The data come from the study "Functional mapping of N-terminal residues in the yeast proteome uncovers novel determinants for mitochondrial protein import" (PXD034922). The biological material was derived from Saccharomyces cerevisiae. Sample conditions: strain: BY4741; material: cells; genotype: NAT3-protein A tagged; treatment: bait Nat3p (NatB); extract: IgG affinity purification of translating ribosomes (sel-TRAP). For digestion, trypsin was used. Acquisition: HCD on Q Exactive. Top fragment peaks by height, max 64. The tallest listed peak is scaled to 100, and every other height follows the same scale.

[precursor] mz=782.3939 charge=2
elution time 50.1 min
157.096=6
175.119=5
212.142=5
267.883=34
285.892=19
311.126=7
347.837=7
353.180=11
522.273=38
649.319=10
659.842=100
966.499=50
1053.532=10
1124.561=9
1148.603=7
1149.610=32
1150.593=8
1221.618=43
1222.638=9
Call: SASPPASPSYPSIFR (confidence 90%)
Mods: none | Theoretical neutral mass: 1562.7729 Da | Error: +0.2 ppm | Share of listed intensity explained: 56% | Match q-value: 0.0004 | Source protein: Serine/threonine-protein kinase BCK1/SLK1/SSP31 (BCK1, Q01389) | Residues: 342-356 | Species: Saccharomyces cerevisiae | Observed mass: 1562.773 Da | Stretches of unproven order: S1-S3, P8-F14
Ion assignments: y1 at 175.119 | int ASPP at 353.180 | y12^2+ at 659.842 | y8 at 966.499 | y9 at 1053.532 | y10 at 1124.561 | y11 at 1221.618